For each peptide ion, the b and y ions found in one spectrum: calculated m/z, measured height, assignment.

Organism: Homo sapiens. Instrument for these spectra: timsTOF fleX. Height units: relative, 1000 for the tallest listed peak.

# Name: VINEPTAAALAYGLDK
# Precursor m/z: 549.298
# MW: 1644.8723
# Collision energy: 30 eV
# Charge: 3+
| m/z | int | ion |
| ---: | ---: | ---: |
| 850.47 | 1000 | y8 |
| 867.46 | 820 | b9 |
| 921.50 | 980 | y9 |
| 980.54 | 660 | b10 |
| 992.54 | 700 | y10 |
| 1093.59 | 720 | y11 |
$$$$

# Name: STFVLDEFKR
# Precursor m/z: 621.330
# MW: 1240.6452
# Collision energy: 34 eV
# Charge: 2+
| m/z | int | ion |
| ---: | ---: | ---: |
| 579.32 | 113 | y4 |
| 792.38 | 576 | b7 |
| 906.50 | 1000 | y7 |
| 939.45 | 377 | b8 |
| 1053.57 | 688 | y8 |
$$$$

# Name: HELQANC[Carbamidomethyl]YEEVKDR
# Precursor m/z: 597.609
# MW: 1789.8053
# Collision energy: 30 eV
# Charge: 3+
| m/z | int | ion |
| ---: | ---: | ---: |
| 427.18 | 183 | b7^2 |
| 775.39 | 154 | y6 |
| 827.38 | 166 | y13^2 |
| 853.36 | 59 | b7 |
| 938.46 | 1000 | y7 |
| 1016.43 | 811 | b8 |
| 1098.49 | 266 | y8 |
| 1145.47 | 426 | b9 |
$$$$

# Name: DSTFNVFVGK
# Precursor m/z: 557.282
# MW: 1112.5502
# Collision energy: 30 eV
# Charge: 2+
| m/z | int | ion |
| ---: | ---: | ---: |
| 304.11 | 1000 | b3 |
| 451.18 | 614 | b4 |
| 664.29 | 671 | b6 |
| 911.50 | 557 | y8 |
| 998.53 | 143 | y9 |
$$$$

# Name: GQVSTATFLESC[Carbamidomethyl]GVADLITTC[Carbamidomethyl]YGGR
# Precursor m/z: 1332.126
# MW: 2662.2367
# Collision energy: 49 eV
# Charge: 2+
| m/z | int | ion |
| ---: | ---: | ---: |
| 905.47 | 840 | b9 |
| 927.44 | 480 | y8 |
| 1034.52 | 220 | b10 |
| 1040.52 | 560 | y9 |
| 1155.55 | 1000 | y10 |
$$$$

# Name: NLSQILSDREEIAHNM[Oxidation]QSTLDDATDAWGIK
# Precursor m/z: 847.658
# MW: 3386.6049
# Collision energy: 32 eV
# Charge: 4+
| m/z | int | ion |
| ---: | ---: | ---: |
| 834.38 | 821 | y15^2 |
| 976.47 | 196 | y9 |
| 1042.00 | 857 | b18^2 |
| 1091.50 | 1000 | y10 |
| 1092.52 | 518 | b19^2 |
| 1116.52 | 929 | y20^2 |
$$$$

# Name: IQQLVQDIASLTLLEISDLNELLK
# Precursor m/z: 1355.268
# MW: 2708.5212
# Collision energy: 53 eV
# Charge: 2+
| m/z | int | ion |
| ---: | ---: | ---: |
| 710.42 | 804 | b6 |
| 931.51 | 679 | y8 |
| 938.53 | 464 | b8 |
| 1009.57 | 1000 | b9 |
| 1044.59 | 804 | y9 |
| 1096.60 | 643 | b10 |
| 1173.64 | 696 | y10 |
$$$$

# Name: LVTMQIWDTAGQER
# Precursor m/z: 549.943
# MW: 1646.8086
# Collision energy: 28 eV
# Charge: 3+
| m/z | int | ion |
| ---: | ---: | ---: |
| 718.34 | 957 | y12^2 |
| 776.35 | 464 | y7 |
| 872.47 | 174 | b7 |
| 962.43 | 1000 | y8 |
| 987.50 | 725 | b8 |
| 1075.52 | 362 | y9 |
$$$$

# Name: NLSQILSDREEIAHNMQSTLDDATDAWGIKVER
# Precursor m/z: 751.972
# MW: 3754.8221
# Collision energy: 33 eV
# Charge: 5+
| m/z | int | ion |
| ---: | ---: | ---: |
| 756.43 | 494 | b7 |
| 888.94 | 639 | y16^2 |
| 952.97 | 1000 | y17^2 |
| 958.55 | 277 | y8 |
| 1018.49 | 518 | y18^2 |
| 1084.52 | 120 | b19^2 |
$$$$

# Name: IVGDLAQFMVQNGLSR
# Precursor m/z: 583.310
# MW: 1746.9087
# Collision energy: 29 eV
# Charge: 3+
| m/z | int | ion |
| ---: | ---: | ---: |
| 674.36 | 167 | y6 |
| 844.46 | 1000 | b8 |
| 904.47 | 767 | y8 |
| 975.50 | 850 | b9 |
| 1051.54 | 417 | y9 |
$$$$